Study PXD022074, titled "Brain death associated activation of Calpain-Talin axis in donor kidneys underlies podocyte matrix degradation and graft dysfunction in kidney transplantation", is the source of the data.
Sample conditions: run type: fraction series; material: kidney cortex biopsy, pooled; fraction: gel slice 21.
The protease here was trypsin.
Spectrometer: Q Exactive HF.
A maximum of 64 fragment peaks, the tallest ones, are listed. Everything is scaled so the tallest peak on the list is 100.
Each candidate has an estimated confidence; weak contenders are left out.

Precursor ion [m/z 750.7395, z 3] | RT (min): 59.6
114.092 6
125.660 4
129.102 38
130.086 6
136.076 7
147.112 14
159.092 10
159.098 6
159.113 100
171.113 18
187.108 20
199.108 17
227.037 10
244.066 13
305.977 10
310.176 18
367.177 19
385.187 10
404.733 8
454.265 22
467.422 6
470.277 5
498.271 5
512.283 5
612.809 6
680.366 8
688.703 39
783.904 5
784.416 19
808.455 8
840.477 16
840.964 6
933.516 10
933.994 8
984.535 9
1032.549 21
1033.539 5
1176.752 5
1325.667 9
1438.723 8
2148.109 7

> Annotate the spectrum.
a2 (159.113) | y17³⁺ (688.703) | y1-H2O (129.102) | y7²⁺ (454.265) | y17²⁺ (1032.549) | b2 (187.108) | int PTW-H2O (367.177) | int PT-CO (171.113) | y2 (310.176) | int PT (199.108) | y14²⁺ (840.477) | y1 (147.112) | y15²⁺ (933.516) | imm W (159.092) | int PTW (385.187) | y11 (1325.667) | y12 (1438.723) | y5 (680.366) | y6 (808.455) | y6²⁺ (404.733) | imm Y (136.076) | y1-NH3 (130.086) | y10²⁺ (612.809) | int PTWL (498.271)

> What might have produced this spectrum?
SVPTWLKLTSDDVKEQIYK, confident